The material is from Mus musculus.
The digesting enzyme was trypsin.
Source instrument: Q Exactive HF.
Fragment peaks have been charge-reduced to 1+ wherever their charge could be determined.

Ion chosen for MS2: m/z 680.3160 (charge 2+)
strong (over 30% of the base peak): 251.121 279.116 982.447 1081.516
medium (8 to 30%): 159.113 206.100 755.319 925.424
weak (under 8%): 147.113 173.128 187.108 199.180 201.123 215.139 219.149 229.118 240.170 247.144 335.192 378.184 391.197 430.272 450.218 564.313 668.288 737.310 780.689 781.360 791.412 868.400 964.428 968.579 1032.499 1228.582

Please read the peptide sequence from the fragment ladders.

The precursor ion (m/z 680.3160, charge 2+) has a neutral mass of 1358.617 Da.

y ladder, starting at 19.018 for water plus a proton, read from the C-terminus:
y1 147.113: +128.095 = K
y3 335.192: +188.079 = a gap that could be G + M, or S + T
y4 450.218: +115.026 = D
y ion 668.288: +218.070 = a gap that could be A + M(+15.99), or M + S
y ion 755.319: +87.031 = S
y ion 868.400: +113.081 = L/I
y ion 925.424: +57.024 = G
y ion 982.447: +57.023 = G
y ion 1081.516: +99.069 = V
y ion 1228.582: +147.066 = F
Intact peptide (MH+) less the final y ion: 131.04 = M

b ladder (N-terminus first), start = proton (1.007):
b2 279.116: +278.109 = a gap that could be D + Y, or F + M
b3 378.184: +99.068 = V

These steps get as far as MFVGGLS{218.070}D{188.079}K, leaving the gaps open. L stands for leucine or isoleucine, which have the same mass.

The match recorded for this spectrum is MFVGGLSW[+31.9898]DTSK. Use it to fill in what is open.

The gap of 218.070 is W[+31.9898], calculated 218.069.
The gap of 188.079 is TS, calculated 188.080.
Whole peptide: calculated 1358.618 Da, measured 1358.617.

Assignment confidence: highly likely
Matched peaks: 982.447 -> y9, 251.121 -> a2, 279.116 -> b2, 1081.516 -> y10, 755.319 -> y6, 925.424 -> y8, 201.123 -> LS internal, 668.288 -> y5, 219.149 -> FV-CO internal, 173.128 -> LS-CO internal, 378.184 -> b3, 335.192 -> y3, 147.113 -> y1, 868.400 -> y7, 1228.582 -> y11, 247.144 -> FV internal, 737.310 -> y6-H2O, 450.218 -> y4, 964.428 -> y9-H2O